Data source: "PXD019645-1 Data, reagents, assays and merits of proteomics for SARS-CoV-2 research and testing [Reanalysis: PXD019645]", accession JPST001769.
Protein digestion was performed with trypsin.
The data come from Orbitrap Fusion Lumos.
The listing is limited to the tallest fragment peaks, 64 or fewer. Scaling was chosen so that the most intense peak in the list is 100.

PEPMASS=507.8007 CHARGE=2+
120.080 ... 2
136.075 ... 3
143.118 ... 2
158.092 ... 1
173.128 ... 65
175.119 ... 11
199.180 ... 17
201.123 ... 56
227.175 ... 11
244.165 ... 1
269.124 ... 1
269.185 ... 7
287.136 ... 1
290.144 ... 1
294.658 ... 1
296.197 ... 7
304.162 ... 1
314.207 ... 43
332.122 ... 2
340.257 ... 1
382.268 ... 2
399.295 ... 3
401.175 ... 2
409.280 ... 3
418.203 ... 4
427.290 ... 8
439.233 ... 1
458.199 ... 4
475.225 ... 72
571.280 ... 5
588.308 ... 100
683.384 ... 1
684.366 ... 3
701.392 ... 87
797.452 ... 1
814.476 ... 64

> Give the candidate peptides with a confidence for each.
  SLLLLGNER 0.99

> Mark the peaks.
y1-NH3 (158.092), a2 (173.128), y1 (175.119), int(LL-CO) (199.180), b2 (201.123), int(LL) (227.175), y2-NH3 (287.136), y5^2 (294.658), b3-H2O (296.197), y2 (304.162), b3 (314.207), int(LLL) (340.257), a4 (399.295), y3-NH3 (401.175), b4-H2O (409.280), y3 (418.203), b4 (427.290), y4-NH3 (458.199), y4 (475.225), y5-NH3 (571.280), y5 (588.308), y6-H2O (683.384), y6-NH3 (684.366), y6 (701.392), y7-NH3 (797.452), y7 (814.476)

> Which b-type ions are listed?
b2, b3 and b4.

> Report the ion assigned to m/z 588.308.
The peak at m/z 588.308 belongs to y5, i.e. the last 5 residues (LGNER), charge 1+.

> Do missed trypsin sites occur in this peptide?
No missed sites.